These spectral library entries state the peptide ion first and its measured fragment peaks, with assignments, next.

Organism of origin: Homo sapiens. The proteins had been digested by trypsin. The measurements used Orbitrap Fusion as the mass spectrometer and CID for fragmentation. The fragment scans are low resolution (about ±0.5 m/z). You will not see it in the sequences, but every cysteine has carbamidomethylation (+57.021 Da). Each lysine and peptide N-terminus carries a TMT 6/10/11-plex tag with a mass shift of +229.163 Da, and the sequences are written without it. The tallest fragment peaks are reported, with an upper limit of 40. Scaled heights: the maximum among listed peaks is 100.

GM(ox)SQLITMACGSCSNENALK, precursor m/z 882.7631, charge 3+
376.3   34 (y1)
480.1   13
489.3   35 (y2)
499.4   9
545.6   15
560.5   10 (y3)
590.2   22
674.4   19 (y4)
734.9   9 (y11^2+)
741.8   8 (b12^2+)
762.2   20 (b5)
802.3   9
803.5   11 (y5)
811.4   11
846.9   13
861.1   19
864.8   12
871.4   22
875.3   11 (b6)
917.4   11 (y6)
963.3   16
976.2   10 (b7)
977.3   8
987.3   32 (b16^2+)
1004.3   12 (y7)
1071.0   13
1079.8   100 (b18^2+)
1107.3   18 (b8)
1108.3   10 (b8 iso1)
1109.4   17
1127.9   9
1136.3   37 (b19^2+)
1164.2   9 (y8)
1165.2   13
1178.3   18 (b9)
1179.3   14 (b9 iso1)
1266.4   13
1338.5   8 (b10)
1436.7   14
1562.6   19
Estimated probability: 98%

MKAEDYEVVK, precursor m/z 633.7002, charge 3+
230.3   5
359.8   3 (b2^2+)
376.4   17 (y1)
380.6   3
446.1   5
460.0   15 (b4^2+)
468.9   4
475.4   18 (y2)
476.5   3 (y2 iso1)
479.0   4
481.4   4
516.8   4
517.7   100 (b5^2+)
574.5   14 (y3)
576.3   5
584.8   3
598.8   17 (b6^2+)
601.9   5
612.3   7
616.0   4
621.9   7
624.9   4
649.6   7
663.4   44 (b7^2+)
703.5   8 (y4)
704.6   4 (y4 iso1)
713.1   28 (b8^2+)
726.9   4
753.5   7 (b9-H2O^2+)
762.6   15 (b9^2+)
770.1   5 (y9^2+)
835.6   9
848.5   4
862.5   4
864.0   5
866.8   43 (y5)
871.0   25
871.9   34
873.0   30
981.2   4
Estimated probability: 99%

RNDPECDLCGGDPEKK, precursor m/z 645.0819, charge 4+
230.4   1
236.6   1
250.6   1
262.1   1
272.4   4
308.3   30 (b3^2+)
367.4   3 (y2^2+)
479.6   1
480.6   100 (y4^2+)
504.4   1
559.1   12 (b7^2+)
563.2   1
595.0   3 (y7^2+)
612.8   5
613.9   3
615.3   11 (b3 or b8^2+)
616.5   3
618.5   1
622.5   1
634.4   1
636.7   3
674.9   4 (y8^2+)
681.9   1
731.4   8
732.3   2
785.3   2
786.3   1
801.3   2
802.3   3
804.3   1
807.7   7
810.2   69 (b12^2+)
868.9   2
959.3   3
960.6   1
981.9   33 (y13^2+)
982.9   13
1004.1   5
1005.1   3
1028.2   2
Estimated probability: 99%